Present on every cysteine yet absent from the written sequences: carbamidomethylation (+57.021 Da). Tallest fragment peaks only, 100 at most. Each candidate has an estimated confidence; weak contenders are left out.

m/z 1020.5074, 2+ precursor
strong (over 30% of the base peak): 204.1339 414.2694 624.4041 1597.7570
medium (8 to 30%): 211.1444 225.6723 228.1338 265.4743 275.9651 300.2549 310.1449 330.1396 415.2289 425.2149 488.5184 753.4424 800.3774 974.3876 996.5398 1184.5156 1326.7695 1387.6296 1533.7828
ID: GSGIGAPLM(ox)EDGWEPLPIGK (90%)
Mods: oxidation on M9
Calculated mass: 2039.0034 Da
Precursor error: -1.5 ppm
Share of listed intensity explained: 70%
Bond coverage: 8 of 19
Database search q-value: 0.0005
Source protein: 1-deoxy-D-xylulose-5-phosphate synthase (dxs, B1XKC5)
Observed mass: 2039.000 Da
Marked peaks:
414.27 y_4
1597.76 y_14
624.40 y_6
204.13 y_2
425.21 b_6-18
996.54 y_9
753.44 y_7
1533.78 y_14-64
211.14 int PL
800.38 b_9
1387.63 y_12
228.13 int GIG

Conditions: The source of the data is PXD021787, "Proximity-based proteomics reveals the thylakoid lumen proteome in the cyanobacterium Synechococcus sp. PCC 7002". Species listed for the study: Synechococcus sp. and Picosynechococcus sp. PCC 7002. The sample: strain: PCC 7002; material: cells; medium: A+ medium, 37 °C, continuous light; treatment: biotin-phenol 2.5 mM 30 min then H2O2 10 mM 1 min (APEX2 labelling); extract: streptavidin enrichment of biotinylated proteins, on-bead trypsin digest. The proteins were cleaved with trypsin. Instrument = Q Exactive HF-X. Fragment peaks have been charge-reduced to 1+ wherever their charge could be determined.